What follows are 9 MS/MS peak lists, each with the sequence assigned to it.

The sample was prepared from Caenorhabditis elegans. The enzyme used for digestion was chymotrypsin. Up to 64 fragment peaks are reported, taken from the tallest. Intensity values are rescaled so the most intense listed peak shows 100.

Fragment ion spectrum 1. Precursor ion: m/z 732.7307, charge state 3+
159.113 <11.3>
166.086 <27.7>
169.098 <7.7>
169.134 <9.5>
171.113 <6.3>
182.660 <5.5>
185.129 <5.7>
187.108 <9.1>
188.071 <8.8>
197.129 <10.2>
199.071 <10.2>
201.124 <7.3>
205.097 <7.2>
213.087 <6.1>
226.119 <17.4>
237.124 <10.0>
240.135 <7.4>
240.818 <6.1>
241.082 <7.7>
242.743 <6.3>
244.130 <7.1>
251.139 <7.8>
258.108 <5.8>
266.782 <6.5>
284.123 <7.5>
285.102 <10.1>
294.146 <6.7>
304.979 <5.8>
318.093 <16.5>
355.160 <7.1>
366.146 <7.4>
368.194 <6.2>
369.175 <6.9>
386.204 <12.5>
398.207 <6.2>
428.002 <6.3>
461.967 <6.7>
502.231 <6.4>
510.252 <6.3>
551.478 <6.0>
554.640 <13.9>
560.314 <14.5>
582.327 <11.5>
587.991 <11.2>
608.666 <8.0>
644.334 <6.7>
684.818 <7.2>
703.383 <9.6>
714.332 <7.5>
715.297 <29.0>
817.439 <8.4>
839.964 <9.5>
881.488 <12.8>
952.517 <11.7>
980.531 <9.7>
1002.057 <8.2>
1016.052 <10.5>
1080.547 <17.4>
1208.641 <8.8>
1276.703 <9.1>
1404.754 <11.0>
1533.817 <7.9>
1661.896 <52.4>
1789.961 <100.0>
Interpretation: KQEPVKPEQGRAIAEQIGAF
Est. probability: 90%
Mass error: +0.2 ppm
Backbone bonds with an ion: 7 of 19
Precursor neutral mass: 2195.170 Da
Specificity: one end was not made by the enzyme
Peak annotations: y1 166.086, y2 237.124, y3 294.146, b3 386.204, b5 582.327, b15 1661.896, b16 1789.961, b18++ 980.531, b19++ 1016.052, b2-NH3 240.135, b3-H2O 368.194, b3-NH3 369.175, QEP internal 355.160

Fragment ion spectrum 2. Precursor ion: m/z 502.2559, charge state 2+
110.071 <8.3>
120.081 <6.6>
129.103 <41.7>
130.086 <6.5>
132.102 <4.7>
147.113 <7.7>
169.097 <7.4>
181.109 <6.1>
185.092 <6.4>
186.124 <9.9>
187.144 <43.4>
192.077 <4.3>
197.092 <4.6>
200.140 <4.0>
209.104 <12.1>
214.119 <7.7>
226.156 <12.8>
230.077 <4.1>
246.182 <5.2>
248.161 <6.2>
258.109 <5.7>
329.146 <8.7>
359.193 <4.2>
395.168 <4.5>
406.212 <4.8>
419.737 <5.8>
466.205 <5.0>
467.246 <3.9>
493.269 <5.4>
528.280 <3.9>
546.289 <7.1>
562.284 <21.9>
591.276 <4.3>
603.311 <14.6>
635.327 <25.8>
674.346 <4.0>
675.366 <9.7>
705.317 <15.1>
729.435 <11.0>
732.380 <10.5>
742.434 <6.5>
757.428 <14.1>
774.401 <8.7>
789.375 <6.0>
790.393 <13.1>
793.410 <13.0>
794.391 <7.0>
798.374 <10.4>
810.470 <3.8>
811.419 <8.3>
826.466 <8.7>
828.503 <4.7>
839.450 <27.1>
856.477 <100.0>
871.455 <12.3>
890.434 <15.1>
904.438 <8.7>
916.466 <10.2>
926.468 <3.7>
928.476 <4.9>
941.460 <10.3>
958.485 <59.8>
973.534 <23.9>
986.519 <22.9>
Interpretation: VNDIGQETK
Est. probability: 90%
Mass error: -0.9 ppm
Backbone bonds with an ion: 6 of 8
Precursor neutral mass: 1002.497 Da
Specificity: one end was not made by the enzyme
Peak annotations: y1 147.113, y2 248.161, y5 562.284, y6 675.366, y7 790.393, y8 904.438, b2 214.119, b3 329.146, y1-H2O 129.103, y1-NH3 130.086, y3-H2O 359.193, b2-NH3 197.092, a2 186.124

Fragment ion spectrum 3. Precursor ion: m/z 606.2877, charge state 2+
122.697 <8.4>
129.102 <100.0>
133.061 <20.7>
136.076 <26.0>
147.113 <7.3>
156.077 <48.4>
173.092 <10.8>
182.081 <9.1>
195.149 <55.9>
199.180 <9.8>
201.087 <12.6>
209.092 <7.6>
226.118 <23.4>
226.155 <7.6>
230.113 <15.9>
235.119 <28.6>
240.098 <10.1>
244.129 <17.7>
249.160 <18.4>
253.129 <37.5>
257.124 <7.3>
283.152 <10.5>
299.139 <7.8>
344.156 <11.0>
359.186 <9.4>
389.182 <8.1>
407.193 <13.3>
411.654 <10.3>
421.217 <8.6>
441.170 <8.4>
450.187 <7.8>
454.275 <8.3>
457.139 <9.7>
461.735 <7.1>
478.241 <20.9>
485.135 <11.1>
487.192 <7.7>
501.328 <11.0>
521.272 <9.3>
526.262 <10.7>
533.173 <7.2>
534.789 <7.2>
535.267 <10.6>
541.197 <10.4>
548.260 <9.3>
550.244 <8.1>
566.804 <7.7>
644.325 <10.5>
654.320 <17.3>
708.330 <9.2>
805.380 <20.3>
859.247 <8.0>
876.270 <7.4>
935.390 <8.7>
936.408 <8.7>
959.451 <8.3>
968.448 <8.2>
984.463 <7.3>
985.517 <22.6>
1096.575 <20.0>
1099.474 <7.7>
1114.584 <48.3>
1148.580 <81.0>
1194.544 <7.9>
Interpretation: KDYPTEGPAPH
Est. probability: 99%
Mass error: -0.8 ppm
Backbone bonds with an ion: 7 of 10
Precursor neutral mass: 1210.561 Da
Specificity: one end was not made by the enzyme
Peak annotations: y1 156.077, y2 253.129, y4 421.217, y5 478.241, y7 708.330, y8 805.380, y9 968.448, b2 244.129, b3 407.193, b9 959.451, y2-H2O 235.119, b2-H2O 226.118, b3-H2O 389.182, imm Y 136.076

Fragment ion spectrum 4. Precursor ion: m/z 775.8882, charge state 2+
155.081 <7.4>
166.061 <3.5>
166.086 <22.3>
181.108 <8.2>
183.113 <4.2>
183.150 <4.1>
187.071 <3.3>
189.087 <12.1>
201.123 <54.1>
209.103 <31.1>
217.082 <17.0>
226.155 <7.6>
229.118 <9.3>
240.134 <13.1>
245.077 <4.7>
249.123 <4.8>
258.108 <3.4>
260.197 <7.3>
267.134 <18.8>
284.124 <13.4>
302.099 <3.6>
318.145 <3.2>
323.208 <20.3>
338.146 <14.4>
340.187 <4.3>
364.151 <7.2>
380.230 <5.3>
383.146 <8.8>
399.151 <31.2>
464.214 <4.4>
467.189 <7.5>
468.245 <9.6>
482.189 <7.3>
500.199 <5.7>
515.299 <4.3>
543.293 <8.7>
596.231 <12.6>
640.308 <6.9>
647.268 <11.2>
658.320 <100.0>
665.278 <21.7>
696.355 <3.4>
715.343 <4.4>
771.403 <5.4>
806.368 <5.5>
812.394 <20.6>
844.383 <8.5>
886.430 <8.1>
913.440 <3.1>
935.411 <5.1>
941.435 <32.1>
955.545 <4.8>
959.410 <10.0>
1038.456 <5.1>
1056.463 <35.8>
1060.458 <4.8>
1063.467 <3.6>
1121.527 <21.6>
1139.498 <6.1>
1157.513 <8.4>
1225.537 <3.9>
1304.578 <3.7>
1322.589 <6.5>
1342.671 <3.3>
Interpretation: AHEEEPIEQVEKL
Est. probability: 90%
Mass error: -0.4 ppm
Backbone bonds with an ion: 8 of 12
Precursor neutral mass: 1549.762 Da
Specificity: one end was not made by the enzyme
Peak annotations: y2 260.197, y8 955.545, y11 1342.671, b2 209.103, b3 338.146, b4 467.189, b5 596.231, b7 806.368, b8 935.411, b9 1063.467, a2 181.108

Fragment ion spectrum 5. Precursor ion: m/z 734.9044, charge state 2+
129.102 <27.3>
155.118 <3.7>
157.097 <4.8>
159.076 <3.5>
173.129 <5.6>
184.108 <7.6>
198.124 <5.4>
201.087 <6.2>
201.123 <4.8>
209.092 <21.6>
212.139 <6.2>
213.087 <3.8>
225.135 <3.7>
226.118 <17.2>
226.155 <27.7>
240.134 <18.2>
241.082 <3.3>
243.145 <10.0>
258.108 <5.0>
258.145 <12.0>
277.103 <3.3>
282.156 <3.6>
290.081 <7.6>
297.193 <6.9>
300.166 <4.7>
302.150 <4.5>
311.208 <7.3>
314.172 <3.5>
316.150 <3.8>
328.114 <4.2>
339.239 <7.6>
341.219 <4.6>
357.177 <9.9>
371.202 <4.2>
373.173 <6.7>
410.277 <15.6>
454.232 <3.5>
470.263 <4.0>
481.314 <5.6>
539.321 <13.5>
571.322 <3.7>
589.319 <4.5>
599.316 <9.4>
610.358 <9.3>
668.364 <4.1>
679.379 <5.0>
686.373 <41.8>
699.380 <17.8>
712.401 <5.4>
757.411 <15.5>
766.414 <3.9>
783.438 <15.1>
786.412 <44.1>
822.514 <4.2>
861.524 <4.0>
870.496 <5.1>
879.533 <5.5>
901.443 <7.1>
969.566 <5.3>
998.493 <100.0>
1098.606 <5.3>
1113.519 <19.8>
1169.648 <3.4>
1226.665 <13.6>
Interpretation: NKGAEVIAPKLAEE
Est. probability: 99%
Mass error: +0.6 ppm
Backbone bonds with an ion: 9 of 13
Precursor neutral mass: 1467.794 Da
Specificity: one end was not made by the enzyme
Peak annotations: y2 277.103, y5 589.319, y6 686.373, y7 757.411, y8 870.496, y9 969.566, y10 1098.606, y11 1169.648, y12 1226.665, b2 243.145, b3 300.166, b4 371.202, b6 599.316, b7 712.401, b8 783.438, y6-H2O 668.364, b2-H2O 225.135, b2-NH3 226.118, b3-H2O 282.156, b8-NH3 766.414, a6 571.322, GAE internal 258.108, APK internal 297.193, LAE internal 314.172, PKL internal 339.239, GAEV internal 357.177, IAPK internal 410.277, PKLAE internal 539.321

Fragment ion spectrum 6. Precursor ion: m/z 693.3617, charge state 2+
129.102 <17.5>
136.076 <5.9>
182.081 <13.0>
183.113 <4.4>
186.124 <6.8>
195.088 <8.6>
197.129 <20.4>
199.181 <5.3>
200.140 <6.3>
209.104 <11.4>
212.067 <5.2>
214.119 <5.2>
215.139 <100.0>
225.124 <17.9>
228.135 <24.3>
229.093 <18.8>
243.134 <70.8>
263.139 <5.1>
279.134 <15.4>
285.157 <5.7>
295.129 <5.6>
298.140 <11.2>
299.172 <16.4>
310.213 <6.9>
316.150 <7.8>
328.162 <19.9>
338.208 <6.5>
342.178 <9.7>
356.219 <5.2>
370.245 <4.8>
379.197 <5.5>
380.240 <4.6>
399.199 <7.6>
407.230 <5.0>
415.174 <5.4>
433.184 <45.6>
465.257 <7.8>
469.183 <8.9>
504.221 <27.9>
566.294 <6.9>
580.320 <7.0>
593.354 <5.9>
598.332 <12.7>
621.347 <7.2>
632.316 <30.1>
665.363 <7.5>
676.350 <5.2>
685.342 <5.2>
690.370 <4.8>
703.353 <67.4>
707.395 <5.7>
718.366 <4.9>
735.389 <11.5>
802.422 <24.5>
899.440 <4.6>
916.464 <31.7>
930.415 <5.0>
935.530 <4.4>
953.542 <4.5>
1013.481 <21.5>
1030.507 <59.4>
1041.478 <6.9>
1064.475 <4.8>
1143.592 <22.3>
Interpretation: ELINNVAKAHGGY
Est. probability: 99%
Mass error: -0.8 ppm
Backbone bonds with an ion: 9 of 12
Precursor neutral mass: 1384.709 Da
Specificity: one end was not made by the enzyme
Peak annotations: y1 182.081, y4 433.184, y5 504.221, y6 632.316, y7 703.353, y8 802.422, y9 916.464, y10 1030.507, y11 1143.592, b2 243.134, b3 356.219, b9 953.542, y4-H2O 415.174, y9-NH3 899.440, y10-NH3 1013.481, b2-H2O 225.124, b3-H2O 338.208, b5-H2O 566.294, b6-H2O 665.363, b9-H2O 935.530, a2 215.139, NV-CO internal 186.124, HG internal 195.088, AK internal 200.140, AH internal 209.104, NV internal 214.119, IN internal 228.135, NN internal 229.093, NVA internal 285.157, NNV internal 328.162, INN internal 342.178, VAKA internal 370.245, NNVA internal 399.199, imm Y 136.076

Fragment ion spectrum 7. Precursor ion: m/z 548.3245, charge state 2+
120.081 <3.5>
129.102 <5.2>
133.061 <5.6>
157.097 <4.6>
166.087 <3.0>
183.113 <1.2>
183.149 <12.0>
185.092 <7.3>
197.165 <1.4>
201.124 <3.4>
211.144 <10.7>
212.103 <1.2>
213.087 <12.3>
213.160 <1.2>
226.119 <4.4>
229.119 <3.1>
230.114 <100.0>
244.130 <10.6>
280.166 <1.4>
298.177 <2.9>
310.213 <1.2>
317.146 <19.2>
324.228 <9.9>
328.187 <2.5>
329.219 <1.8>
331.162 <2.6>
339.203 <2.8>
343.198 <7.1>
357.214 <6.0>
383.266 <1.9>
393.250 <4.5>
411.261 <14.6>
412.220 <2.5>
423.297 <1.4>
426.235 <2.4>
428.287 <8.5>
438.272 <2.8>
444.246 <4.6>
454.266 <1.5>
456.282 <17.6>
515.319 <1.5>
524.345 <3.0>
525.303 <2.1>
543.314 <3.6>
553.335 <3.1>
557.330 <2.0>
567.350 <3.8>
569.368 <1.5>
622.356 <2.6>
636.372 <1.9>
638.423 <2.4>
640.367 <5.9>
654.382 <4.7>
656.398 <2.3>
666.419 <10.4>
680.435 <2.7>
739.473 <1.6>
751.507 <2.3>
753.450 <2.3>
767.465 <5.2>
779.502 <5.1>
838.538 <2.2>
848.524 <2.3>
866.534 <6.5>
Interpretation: KDIVPILSPN
Est. probability: 99%
Mass error: +0.8 ppm
Backbone bonds with an ion: 8 of 9
Precursor neutral mass: 1094.634 Da
Specificity: one end was not made by the enzyme
Peak annotations: y1 133.061, y2 230.114, y3 317.146, y5 543.314, y6 640.367, b2 244.130, b3 357.214, b4 456.282, b5 553.335, b6 666.419, b7 779.502, b8 866.534, y2-H2O 212.103, y2-NH3 213.087, y4-H2O 412.220, y5-H2O 525.303, y6-H2O 622.356, b2-H2O 226.119, b3-H2O 339.203, b4-H2O 438.272, b8-H2O 848.524, a3 329.219, a4 428.287, a6 638.423, a7 751.507, a8 838.538, SP-CO internal 157.097, LS-H2O internal 183.113, PI-CO internal 183.149, SP internal 185.092, LS internal 201.124, PI internal 211.144, IV internal 213.160, DI internal 229.119, LSP-H2O internal 280.166, LSP internal 298.177, IVP internal 310.213, PIL internal 324.228, DIV internal 328.187, PILS internal 411.261, IVPI internal 423.297

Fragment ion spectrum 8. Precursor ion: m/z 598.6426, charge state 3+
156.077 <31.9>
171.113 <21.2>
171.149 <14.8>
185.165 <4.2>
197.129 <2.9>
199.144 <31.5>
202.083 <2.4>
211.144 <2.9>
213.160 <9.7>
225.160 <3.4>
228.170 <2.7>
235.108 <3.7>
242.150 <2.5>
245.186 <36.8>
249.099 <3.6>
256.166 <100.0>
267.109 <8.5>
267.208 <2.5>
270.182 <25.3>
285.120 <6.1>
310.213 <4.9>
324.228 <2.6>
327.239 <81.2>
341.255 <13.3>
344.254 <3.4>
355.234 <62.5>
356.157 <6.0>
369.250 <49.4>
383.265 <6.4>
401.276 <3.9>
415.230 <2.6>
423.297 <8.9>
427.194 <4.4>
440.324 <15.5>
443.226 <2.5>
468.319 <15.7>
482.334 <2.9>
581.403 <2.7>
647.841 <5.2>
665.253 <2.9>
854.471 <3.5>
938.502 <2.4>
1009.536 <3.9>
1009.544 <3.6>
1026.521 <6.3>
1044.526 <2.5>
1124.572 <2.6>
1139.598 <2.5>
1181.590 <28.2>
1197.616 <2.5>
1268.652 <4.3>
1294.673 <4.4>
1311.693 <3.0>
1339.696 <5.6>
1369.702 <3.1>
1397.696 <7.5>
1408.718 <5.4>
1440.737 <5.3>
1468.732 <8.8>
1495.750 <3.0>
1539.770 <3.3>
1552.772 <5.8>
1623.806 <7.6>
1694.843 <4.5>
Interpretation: VAAGSNIGDALREIAAEH
Est. probability: 99%
Mass error: -0.4 ppm
Backbone bonds with an ion: 14 of 17
Precursor neutral mass: 1792.906 Da
Specificity: one end was not made by the enzyme
Peak annotations: y1 156.077, y2 285.120, y3 356.157, y4 427.194, y8 938.502, y9 1009.544, y10 1124.572, y11 1181.590, y12 1294.673, y12++ 647.841, y13 1408.718, y14 1495.750, y15 1552.772, y16 1623.806, y17 1694.843, b2 171.113, b3 242.150, y2-H2O 267.109, IAA internal 256.166

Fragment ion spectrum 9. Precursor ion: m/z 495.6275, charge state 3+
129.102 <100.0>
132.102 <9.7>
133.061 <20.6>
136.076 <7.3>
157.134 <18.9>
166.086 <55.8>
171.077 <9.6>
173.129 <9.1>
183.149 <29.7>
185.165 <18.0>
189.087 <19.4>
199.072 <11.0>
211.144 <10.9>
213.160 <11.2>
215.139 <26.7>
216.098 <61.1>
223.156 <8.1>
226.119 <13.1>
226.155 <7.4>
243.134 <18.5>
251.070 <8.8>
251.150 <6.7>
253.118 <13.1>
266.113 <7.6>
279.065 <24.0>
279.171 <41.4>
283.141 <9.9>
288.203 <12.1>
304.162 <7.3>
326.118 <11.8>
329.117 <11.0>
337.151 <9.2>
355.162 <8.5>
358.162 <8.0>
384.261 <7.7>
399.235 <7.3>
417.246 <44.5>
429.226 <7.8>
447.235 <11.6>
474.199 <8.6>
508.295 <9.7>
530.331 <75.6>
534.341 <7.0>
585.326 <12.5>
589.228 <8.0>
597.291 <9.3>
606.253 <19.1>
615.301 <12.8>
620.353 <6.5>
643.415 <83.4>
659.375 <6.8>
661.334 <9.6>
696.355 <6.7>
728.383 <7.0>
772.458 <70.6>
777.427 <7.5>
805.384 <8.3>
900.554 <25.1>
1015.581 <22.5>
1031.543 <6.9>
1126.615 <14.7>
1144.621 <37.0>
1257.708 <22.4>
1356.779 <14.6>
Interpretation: KVLEDKELIERL
Est. probability: 99%
Mass error: -0.2 ppm
Backbone bonds with an ion: 11 of 11
Precursor neutral mass: 1483.861 Da
Specificity: one end was not made by the enzyme
Peak annotations: y1 132.102, y2 288.203, y3 417.246, y4 530.331, y5 643.415, y6 772.458, y7 900.554, y8 1015.581, y8++ 508.295, y9 1144.621, y10 1257.708, y11 1356.779, b5 585.326, y3-H2O 399.235, y9-H2O 1126.615, y10-H2O++ 620.353, b2-NH3 211.144, LED internal 358.162